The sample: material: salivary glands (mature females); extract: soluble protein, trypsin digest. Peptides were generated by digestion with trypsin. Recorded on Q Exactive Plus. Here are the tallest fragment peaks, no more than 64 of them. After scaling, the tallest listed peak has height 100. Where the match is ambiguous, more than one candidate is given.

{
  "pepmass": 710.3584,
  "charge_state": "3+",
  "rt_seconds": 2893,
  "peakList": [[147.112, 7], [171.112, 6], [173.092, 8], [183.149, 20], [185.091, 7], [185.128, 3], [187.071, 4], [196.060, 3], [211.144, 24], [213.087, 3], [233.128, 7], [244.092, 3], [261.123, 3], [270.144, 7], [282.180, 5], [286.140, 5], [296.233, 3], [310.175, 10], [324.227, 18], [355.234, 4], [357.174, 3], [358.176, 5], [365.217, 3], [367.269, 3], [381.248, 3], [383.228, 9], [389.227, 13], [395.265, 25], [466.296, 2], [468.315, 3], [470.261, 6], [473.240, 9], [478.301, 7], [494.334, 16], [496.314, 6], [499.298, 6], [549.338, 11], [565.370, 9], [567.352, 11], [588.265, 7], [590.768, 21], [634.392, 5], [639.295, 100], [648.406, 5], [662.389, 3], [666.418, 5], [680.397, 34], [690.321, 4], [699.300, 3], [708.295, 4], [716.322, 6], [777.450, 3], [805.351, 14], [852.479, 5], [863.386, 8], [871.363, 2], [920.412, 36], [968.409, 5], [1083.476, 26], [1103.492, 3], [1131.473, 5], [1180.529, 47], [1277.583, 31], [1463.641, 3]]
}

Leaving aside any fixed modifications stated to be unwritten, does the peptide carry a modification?
The answer is no.

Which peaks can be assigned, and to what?
147.112: y1 +K
310.175: y2 +Y
473.240: y3 +Y
588.265: y4 +D
716.322: y5 +Q
863.386: y6 +F
920.412: y7 +G
1083.476: y8 +Y
1180.529: y9 +P
590.768: y9^2
1277.583: y10 +P
639.295: y10^2
1463.641: y12 +AD
173.092: b2 +TA
270.144: b3 +P
383.228: b4 +I
496.314: b5 +I
567.352: b6 +A
666.418: b7 +V
852.479: b9 +AD
699.300: y5-17
365.217: b4-18
478.301: b5-18
549.338: b6-18
648.406: b7-18
355.234: a4
468.315: a5
171.112: internal AV
183.149: internal PI-28
185.091: internal DP-28
185.128: internal IA
187.071: internal AD
211.144: internal PI
213.087: internal DP
233.128: internal PY-28
244.092: internal QD
261.123: internal PY
282.180: internal API
286.140: internal VAD
324.227: internal PII
357.174: internal AVAD
358.176: internal PPY
395.265: internal APII
494.334: internal PIIAV
565.370: internal PIIAVA
690.321: internal PPYGFQ
708.295: internal PYGFQD

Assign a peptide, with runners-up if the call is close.
1. TAPIIAVADPPYGFQDYYK, 0.99

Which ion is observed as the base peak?
For m/z 639.295, the assignment is y10^2: the last 10 residues (PPYGFQDYYK), charge 2+.